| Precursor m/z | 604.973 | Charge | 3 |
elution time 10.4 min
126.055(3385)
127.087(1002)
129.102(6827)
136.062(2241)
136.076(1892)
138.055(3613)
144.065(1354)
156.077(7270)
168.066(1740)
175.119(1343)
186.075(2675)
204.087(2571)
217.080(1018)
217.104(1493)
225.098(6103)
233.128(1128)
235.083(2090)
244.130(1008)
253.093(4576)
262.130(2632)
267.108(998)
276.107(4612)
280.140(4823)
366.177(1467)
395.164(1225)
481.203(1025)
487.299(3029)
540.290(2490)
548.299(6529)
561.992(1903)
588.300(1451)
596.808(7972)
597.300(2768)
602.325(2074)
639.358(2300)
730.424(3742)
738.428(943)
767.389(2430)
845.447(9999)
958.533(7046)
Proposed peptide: AAHPYKDEYVVKQQH, probability 90%
Modifications: none
Calculated mass: 1811.8955 Da
Bonds covered: 5 of 14
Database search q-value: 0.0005
Protein: Pupal cuticle protein Edg-78E (HERILL_LOCUS13157, A0A7R8V1W0)
Location: 116-130
Precursor neutral mass: 1811.897 Da
Residues the ladder does not order: A1-H3, P4-Y9, K12-Q14
What each peak is: 136.076 -> imm Y; 156.077 -> y1; 262.130 -> b3-H2O; 267.108 -> y2-NH3; 280.140 -> b3; 395.164 -> y3-NH3; 540.290 -> y4; 639.358 -> y5; 738.428 -> y6; 767.389 -> y12²⁺

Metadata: Taxonomy: Hermetia illucens. Sample conditions: material: whole larvae; time: fifth-instar larvae, 24 h after challenge; treatment: untreated control; extract: 8 M urea lysate, ultrafiltration filtrate (peptides). A protease was not used on the sample before the peptides were measured. Run on Q Exactive HF-X, fragmented with HCD.